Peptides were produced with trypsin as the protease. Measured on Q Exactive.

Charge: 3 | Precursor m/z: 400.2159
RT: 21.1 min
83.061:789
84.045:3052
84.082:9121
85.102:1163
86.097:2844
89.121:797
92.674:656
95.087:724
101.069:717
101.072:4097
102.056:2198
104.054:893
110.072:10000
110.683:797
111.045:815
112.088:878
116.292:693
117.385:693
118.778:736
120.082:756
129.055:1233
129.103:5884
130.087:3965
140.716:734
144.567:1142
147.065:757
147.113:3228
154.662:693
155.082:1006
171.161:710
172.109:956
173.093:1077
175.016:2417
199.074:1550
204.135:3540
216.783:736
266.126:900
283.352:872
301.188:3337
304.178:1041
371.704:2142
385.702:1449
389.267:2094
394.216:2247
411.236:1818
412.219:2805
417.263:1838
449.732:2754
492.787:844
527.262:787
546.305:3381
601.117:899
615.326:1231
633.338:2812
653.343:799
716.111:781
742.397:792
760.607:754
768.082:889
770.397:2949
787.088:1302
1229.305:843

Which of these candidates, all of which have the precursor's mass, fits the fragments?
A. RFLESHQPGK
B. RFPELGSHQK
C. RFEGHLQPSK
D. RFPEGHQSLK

Candidate A. b and y ion matches: 11 for A, 3 for B, 2 for C and 2 for D.

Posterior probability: 0.99
Ion assignments:
84.05	Imm-E-H2O
84.08	Imm-K-NH3
86.10	Imm-L/I
101.07	Imm-Q
102.06	Imm-E
110.07	Imm-H
112.09	Imm-R-NH3
120.08	Imm-F
129.10	y1-H2O
130.09	y1-NH3
147.11	y1
155.08	int PG
204.14	y2
266.13	int HQ
301.19	y3
304.18	b2
385.70	b6^2
389.27	a3
394.22	precursor-H2O^3
411.24	y4-H2O
412.22	y4-NH3
417.26	b3
449.73	b7^2
546.31	b4
615.33	b5-H2O
633.34	b5
653.34	y6
742.40	a6
770.40	b6